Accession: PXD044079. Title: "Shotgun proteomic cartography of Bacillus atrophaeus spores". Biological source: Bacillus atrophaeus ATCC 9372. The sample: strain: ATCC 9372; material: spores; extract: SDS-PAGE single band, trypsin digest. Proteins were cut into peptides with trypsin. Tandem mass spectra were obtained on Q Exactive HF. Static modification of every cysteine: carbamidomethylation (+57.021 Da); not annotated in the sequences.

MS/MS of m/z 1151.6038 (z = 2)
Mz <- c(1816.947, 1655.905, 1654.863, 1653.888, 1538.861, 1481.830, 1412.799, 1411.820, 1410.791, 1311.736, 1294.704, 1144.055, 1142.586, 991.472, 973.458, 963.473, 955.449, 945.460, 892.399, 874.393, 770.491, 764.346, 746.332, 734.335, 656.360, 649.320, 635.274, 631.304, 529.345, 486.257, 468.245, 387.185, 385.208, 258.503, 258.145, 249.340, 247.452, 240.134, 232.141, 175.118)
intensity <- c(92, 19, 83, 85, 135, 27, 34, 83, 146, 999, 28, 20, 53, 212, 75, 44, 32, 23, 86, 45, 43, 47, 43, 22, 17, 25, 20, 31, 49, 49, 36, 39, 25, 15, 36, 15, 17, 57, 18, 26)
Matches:
1) EKEVYDGAVPSGNSVAAVQLLR (0.99)
Modifications: none; Formula: C100H164N28O34; Theoretical neutral mass: 2301.1965 Da; Matched intensity: 86%; Backbone bonds with an ion: 11 of 21; Stretches of unproven order: E1-K2, P10-V15, A16-V18, Q19-L21
Peak labels: [(175.118, "y1+"), (240.134, "b2-H2O+"), (258.145, "b2+"), (387.185, "b3+"), (468.245, "b4-H2O+"), (486.257, "b4+"), (529.345, "y4+"), (631.304, "b5-H2O+"), (649.320, "b5+"), (656.360, "y13++"), (746.332, "b6-H2O+"), (764.346, "b6+"), (770.491, "y7+"), (874.393, "b8-H2O+"), (892.399, "b8+"), (963.473, "a9+"), (973.458, "b9-H2O+"), (991.472, "b9+"), (1142.586, "precursor-H2O++"), (1294.704, "y13-NH3+"), (1311.736, "y13+"), (1410.791, "y14+"), (1481.830, "y15+"), (1538.861, "y16+"), (1653.888, "y17+"), (1816.947, "y18+")]